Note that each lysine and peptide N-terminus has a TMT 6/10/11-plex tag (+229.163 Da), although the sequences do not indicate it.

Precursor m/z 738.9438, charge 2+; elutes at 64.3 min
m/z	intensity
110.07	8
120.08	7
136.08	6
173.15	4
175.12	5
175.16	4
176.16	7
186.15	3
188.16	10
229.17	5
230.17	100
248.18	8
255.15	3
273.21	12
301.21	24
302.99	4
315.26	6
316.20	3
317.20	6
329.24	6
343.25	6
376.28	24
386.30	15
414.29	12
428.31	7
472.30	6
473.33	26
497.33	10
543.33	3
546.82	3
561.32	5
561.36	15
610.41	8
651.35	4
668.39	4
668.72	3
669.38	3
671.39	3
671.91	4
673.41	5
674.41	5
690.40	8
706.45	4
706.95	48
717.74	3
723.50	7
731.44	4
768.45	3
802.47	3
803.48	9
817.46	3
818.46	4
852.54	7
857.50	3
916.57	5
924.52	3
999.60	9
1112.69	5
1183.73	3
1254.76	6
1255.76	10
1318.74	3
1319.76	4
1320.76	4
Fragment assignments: y1 at 376.28, y3 at 561.36, y4 at 690.40, y5 at 803.48, y6 at 916.57, b1 at 301.21, b2 at 414.29, b3 at 561.32, b4 at 674.41, y7-CH4SO at 999.60, y8-CH4SO at 1112.69, b3-CH4SO at 497.33, b4-CH4SO at 610.41, b5-CH4SO at 723.50, b6-CH4SO at 852.54, a1 at 273.21, a2 at 386.30, parent-CH4SO²⁺ at 706.95, tag ion at 230.17
Top candidate: AIM[+15.9949]LLEGQK (almost certain, 99%)
Molecular formula: C60[13C]8H119N13[15N]2O18S
Mass error: -3.8 ppm
Backbone bonds with an ion: 7 of 8
From protein: Short chain dehydrogenase/reductase family 39U member 1 (SDR39U1, A0A9L0S8Y2)
Organism: Equus caballus
Observed mass: 1475.873 Da

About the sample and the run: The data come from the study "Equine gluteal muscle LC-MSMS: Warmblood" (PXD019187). Sample species: Equus caballus. Sample details: strain: Warmblood; material: gluteus medius muscle; mixed groups: myofibrillar myopathy and control horses in one TMT10 set; extract: RIPA buffer protein extract, tryptic peptides. Proteins were proteolysed with trypsin. Mass spectrometer used: Q Exactive HF.